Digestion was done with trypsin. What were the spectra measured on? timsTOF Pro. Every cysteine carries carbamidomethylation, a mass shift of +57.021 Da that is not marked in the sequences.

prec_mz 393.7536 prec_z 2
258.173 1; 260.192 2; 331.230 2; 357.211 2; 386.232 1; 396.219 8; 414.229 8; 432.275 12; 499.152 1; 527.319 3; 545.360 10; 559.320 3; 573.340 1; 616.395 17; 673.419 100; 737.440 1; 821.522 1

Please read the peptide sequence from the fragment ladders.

Charge 2+ and m/z 393.7536 put the neutral mass of the precursor at 785.493 Da.

y series read C-terminus first; origin at water plus a proton (19.018):
y2 260.192: +241.174 = perhaps K + L/I (order unknown)
y3 331.230: +71.038 = A
y4 432.275: +101.045 = T
y5 545.360: +113.085 = L/I
y6 616.395: +71.035 = A
y7 673.419: +57.024 = G
Gap between the last y ion and the whole peptide (MH+): 113.08 = L/I

That gives LGALTA[241.174 Da]; these steps do not settle the rest. L stands for leucine or isoleucine, which have the same mass.

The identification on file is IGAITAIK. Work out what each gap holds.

- IK: calculated 241.179, observed 241.174
Peptide mass: 785.501 Da (calculated).

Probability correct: 99%
Fragment annotation: 260.19 = y2 | 331.23 = y3 | 432.28 = y4 | 545.36 = y5 | 616.40 = y6 | 673.42 = y7 | 527.32 = b6 | 357.21 = int. AITA